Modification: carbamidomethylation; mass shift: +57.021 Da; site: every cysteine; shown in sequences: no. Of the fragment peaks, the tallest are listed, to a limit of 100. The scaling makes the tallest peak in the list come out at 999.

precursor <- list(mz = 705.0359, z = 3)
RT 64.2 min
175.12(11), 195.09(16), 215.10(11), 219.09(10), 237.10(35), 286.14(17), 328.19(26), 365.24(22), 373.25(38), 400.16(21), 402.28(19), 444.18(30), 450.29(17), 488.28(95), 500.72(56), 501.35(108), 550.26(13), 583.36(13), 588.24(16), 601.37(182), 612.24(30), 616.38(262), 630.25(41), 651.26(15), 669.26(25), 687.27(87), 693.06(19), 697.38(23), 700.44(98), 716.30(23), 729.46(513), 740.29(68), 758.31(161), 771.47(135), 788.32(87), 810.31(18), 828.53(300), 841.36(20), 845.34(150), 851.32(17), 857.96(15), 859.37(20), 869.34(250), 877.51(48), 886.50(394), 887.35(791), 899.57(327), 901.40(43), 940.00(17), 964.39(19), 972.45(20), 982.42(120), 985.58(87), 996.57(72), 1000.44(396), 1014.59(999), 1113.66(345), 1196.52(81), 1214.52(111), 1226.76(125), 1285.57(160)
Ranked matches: {"(+42.01)-GHYTEGAELVDAVLDVVRK": 0.90}
Error: +0.3 ppm
Neutral mass: 2112.086 Da
Residues whose order the peaks leave open: G1-H2, T4-E5, V17-K19
Ion assignments:
- y3, 402.28
- y4, 501.35
- y5, 616.38
- y6, 729.46
- y6^2, 365.24
- y7, 828.53
- y8, 899.57
- y8^2, 450.29
- y9, 1014.59
- y10, 1113.66
- y11, 1226.76
- b2, 237.10
- b3, 400.16
- b5, 630.25
- b6, 687.27
- b7, 758.31
- b8, 887.35
- b8^2, 444.18
- b9, 1000.44
- b9^2, 500.72
- b10^2, 550.26
- b11, 1214.52
- b12, 1285.57
- y9-H2O, 996.57
- b2-H2O, 219.09
- b5-H2O, 612.24
- b6-H2O, 669.26
- b7-H2O, 740.29
- b8-H2O, 869.34
- b9-H2O, 982.42
- b11-H2O, 1196.52
- int VD, 215.10
- int VDA, 286.14
- int LVD, 328.19

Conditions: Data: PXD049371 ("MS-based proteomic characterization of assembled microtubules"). Sample from Bos taurus. Recorded for this sample: material: purified brain tubulin; treatment: none (purified tubulin). Enzymatic digestion was performed using trypsin. The data come from Q Exactive HF.